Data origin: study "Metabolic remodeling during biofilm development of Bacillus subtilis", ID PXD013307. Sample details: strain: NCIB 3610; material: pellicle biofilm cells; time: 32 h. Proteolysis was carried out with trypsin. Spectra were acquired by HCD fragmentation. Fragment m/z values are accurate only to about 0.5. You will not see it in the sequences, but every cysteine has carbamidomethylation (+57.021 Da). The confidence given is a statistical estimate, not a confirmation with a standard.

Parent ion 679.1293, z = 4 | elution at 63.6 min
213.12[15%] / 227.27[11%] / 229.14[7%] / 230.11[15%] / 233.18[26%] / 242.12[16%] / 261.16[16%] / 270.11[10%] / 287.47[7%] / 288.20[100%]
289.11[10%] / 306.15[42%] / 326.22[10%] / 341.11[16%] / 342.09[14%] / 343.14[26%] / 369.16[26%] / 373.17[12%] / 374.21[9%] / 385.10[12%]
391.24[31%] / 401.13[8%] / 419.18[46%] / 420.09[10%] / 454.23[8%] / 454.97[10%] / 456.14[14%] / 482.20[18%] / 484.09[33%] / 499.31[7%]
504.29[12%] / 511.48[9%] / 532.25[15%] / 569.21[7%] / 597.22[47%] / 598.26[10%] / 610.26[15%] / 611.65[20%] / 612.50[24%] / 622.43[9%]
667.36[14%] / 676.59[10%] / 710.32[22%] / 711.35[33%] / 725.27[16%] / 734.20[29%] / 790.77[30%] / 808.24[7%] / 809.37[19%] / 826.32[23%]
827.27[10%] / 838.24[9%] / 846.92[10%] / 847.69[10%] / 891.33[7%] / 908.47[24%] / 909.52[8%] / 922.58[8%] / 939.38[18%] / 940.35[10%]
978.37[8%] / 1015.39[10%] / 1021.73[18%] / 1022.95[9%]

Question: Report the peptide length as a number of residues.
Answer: It has 24 residues.

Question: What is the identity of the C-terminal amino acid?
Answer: Residue: lysine (K).

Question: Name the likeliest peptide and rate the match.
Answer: {"ALLREPEVLLLDEPFGALDAFTRK": "confident"}

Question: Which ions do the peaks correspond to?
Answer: 270.11 [a3]; 454.23 [b4]; 454.97 [b8^2]; 511.48 [b9^2]; 622.43 [y5]; 676.59 [y12^2]; 711.35 [y19^3]; 734.20 [y13^2]; 790.77 [y14^2]; 809.37 [b7]; 846.92 [y15^2]; 891.33 [b8-NH3]; 908.47 [b8]; 909.52 [b8 13C]; 978.37 [y9]; 1021.73 [b9]

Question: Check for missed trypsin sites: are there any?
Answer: Cleavage was missed after R4 and R23, for a total of 2.

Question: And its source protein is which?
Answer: Aliphatic sulfonates import ATP-binding protein SsuB (ssuB, P97027), residues 144 to 167.

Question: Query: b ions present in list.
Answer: b4, b7, b8 and b9.